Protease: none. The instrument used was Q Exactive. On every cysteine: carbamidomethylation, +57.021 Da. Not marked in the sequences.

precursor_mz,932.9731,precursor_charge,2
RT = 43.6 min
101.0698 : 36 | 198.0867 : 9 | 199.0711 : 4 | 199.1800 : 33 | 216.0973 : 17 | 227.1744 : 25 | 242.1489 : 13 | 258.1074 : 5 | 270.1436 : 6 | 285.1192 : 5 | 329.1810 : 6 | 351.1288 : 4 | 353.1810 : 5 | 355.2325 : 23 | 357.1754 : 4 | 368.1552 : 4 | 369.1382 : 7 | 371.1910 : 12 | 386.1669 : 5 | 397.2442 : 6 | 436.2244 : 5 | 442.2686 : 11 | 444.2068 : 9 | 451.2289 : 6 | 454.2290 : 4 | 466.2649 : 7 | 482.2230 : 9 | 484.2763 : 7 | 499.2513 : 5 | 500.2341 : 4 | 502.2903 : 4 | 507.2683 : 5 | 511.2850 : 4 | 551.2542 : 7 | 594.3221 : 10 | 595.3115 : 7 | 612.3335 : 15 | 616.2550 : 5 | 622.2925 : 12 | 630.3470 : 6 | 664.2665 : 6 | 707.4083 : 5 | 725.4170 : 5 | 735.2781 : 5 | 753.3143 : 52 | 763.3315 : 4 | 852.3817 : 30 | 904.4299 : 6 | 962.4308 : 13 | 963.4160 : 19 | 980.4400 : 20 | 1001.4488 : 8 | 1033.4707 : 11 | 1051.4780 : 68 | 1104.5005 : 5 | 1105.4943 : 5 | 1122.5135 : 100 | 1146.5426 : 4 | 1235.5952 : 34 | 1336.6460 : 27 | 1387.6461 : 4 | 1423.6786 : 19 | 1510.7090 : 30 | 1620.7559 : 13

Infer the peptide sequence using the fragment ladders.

Since the precursor at m/z 932.9731 has charge 2+, its neutral mass is 1863.932 Da.

Take water plus a proton (19.018) as the start and read the y series from the C-terminus:
y 444.2068: +425.1890 = unidentified residues
y 616.2550: +172.0482 = tentatively D + G, order unknown
y 753.3143: +137.0593 = H
y 852.3817: +99.0674 = V
y 980.4400: +128.0583 = Q
y 1051.4780: +71.0380 = A
y 1122.5135: +71.0355 = A
y 1235.5952: +113.0817 = L/I
y 1336.6460: +101.0508 = T
y 1423.6786: +87.0326 = S
y 1510.7090: +87.0304 = S
Final y -> MH+: 354.23 = unidentified residues

Reading from the N-terminal end, the b series starts at a proton (1.007):
b2 227.1744: +226.1671 = possibly L/I + L/I
b3 355.2325: +128.0581 = Q
b4 442.2686: +87.0361 = S
b6 630.3470: +188.0784 = tentatively G + M, or S + T, order unknown

Putting the steps together: [226.1671 Da]QSSTLAAQVH[172.0482 Da][425.1890 Da]. This is not a full sequence. L is written for L/I.

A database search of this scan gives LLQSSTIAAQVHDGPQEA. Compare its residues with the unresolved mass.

226.1671: LL, 226.168 by calculation
172.0482: DG, 172.048 by calculation
425.1890: PQEA, 425.191 by calculation
Peptide mass: 1863.933 Da (calculated).

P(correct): 99%
Peak identities: 444.2068 [y4]; 616.2550 [y6]; 753.3143 [y7]; 852.3817 [y8]; 980.4400 [y9]; 1051.4780 [y10]; 1122.5135 [y11]; 1235.5952 [y12]; 1336.6460 [y13]; 1423.6786 [y14]; 1510.7090 [y15]; 227.1744 [b2]; 355.2325 [b3]; 442.2686 [b4]; 630.3470 [b6]; 962.4308 [y9-H2O]; 963.4160 [y9-NH3]; 1033.4707 [y10-H2O]; 1104.5005 [y11-H2O]; 1105.4943 [y11-NH3]; 1620.7559 [y16-H2O]; 511.2850 [b5-H2O]; 612.3335 [b6-H2O]; 725.4170 [b7-H2O]; 199.1800 [a2]; 198.0867 [QS-H2O internal]; 216.0973 [QS internal]; 242.1489 [LQ internal]; 258.1074 [QE internal]; 329.1810 [LQS internal]; 101.0698 [immonium Q]